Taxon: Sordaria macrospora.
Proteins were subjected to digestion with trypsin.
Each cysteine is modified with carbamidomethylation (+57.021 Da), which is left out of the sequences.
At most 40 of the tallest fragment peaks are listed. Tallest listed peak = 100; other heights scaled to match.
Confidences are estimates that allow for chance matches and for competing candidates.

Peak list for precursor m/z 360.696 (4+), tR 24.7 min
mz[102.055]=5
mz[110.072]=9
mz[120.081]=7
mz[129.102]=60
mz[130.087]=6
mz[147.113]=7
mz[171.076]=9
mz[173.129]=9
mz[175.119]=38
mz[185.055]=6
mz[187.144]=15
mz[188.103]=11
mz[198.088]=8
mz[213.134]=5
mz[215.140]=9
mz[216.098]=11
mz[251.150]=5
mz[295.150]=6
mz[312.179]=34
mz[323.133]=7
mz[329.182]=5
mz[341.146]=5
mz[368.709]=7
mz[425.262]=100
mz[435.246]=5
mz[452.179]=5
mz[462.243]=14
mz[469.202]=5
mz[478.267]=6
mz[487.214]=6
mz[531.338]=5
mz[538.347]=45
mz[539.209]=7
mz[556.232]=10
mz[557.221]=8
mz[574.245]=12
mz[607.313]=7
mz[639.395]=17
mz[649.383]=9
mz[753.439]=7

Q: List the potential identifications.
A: DNKESLNTIIHR [secure, 99%]

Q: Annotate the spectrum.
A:
175.119: y1
312.179: y2
425.262: y3
213.134: y3^2
538.347: y4
639.395: y5
753.439: y6
487.214: b4
574.245: b5
295.150: y2-NH3
368.709: y6-NH3^2
341.146: b3-NH3
171.076: b3-NH3^2
469.202: b4-H2O
556.232: b5-H2O
557.221: b5-NH3
187.144: internal TI-CO
188.103: internal NT-CO
198.088: internal NT-H2O
215.140: internal TI
216.098: internal NT
251.150: internal IH
329.182: internal LNT
102.055: imm E
110.072: imm H

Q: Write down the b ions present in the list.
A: b4 and b5.

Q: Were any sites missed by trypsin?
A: 1 (after K3).

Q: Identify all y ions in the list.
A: y1, y2, y3, y4, y5 and y6.